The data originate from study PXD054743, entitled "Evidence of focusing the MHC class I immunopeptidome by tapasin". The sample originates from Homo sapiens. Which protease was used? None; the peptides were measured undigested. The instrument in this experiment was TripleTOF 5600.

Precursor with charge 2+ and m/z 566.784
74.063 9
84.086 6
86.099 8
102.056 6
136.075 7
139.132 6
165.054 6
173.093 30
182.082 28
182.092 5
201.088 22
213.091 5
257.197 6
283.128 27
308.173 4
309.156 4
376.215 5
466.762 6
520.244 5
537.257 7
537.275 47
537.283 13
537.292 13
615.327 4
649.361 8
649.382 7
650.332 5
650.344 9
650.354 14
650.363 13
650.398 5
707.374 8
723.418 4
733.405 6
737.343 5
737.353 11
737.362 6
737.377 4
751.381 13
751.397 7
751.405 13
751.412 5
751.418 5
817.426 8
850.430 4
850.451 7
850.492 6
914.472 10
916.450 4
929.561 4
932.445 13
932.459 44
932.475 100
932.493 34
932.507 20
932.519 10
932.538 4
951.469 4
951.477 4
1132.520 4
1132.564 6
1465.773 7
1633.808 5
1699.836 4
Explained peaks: 182.082 = y1 +Y; 283.128 = y2 +T; 932.475 = y8; 201.088 = b2 +AE; 737.362 = b7; 850.451 = b8 +I; 951.477 = b9 +T; 817.426 = y7-H2O; 914.472 = y8-H2O; 173.093 = a2; 1132.564 = p; 537.283 = PARPD internal; 650.363 = PARPDI internal; 86.099 = imm(L/I); 102.056 = imm(E); 136.075 = imm(Y)
Proposed peptides: {"AEPARPDITY": "probable"}
Modifications: none
Molecular formula: C50H77N13O17
Bond coverage: 4 of 9
From protein: Coiled-coil-helix-coiled-coil-helix domain-containing protein 2 (CHCHD2, Q9Y6H1)
Measured neutral mass: 1131.553 Da
Residues the ladder does not order: A1-E2, P3-D7